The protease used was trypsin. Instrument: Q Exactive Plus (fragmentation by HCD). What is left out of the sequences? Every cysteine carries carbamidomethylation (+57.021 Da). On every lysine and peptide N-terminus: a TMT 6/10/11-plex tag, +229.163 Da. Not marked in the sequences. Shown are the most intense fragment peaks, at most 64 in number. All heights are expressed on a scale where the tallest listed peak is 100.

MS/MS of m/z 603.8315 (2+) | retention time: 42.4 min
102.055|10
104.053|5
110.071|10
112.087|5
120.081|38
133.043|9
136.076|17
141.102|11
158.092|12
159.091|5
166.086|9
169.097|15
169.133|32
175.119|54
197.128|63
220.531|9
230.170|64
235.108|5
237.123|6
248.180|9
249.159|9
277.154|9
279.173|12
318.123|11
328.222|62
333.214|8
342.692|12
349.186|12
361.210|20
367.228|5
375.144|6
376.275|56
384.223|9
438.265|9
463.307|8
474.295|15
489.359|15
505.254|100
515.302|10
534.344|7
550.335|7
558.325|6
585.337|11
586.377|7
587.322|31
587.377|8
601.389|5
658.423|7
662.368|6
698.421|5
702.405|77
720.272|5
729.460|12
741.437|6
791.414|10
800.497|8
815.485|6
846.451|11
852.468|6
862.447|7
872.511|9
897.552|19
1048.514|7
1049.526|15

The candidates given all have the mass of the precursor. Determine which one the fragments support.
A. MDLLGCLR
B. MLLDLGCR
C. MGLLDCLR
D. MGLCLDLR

B, that is, MLLDLGCR. Matched ions (b and y): 5 for A, 9 for B, 3 for C and 3 for D.

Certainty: 99%
Fragment matches:
| m/z | ion |
|---|---|
| 505.254 | y4 |
| 702.405 | b4 |
| 230.170 | tag ion |
| 175.119 | y1 |
| 361.210 | b1 |
| 474.295 | b2 |
| 158.092 | y1-17 |
| 846.451 | y7 |
| 318.123 | y2-17 |
| 133.043 | imm C(cam) |
| 872.511 | b6 |
| 333.214 | a1 |
| 587.377 | b3 |
| 375.144 | y3-17 |
| 815.485 | b5 |
| 104.053 | imm M |
| 112.087 | imm R-17 |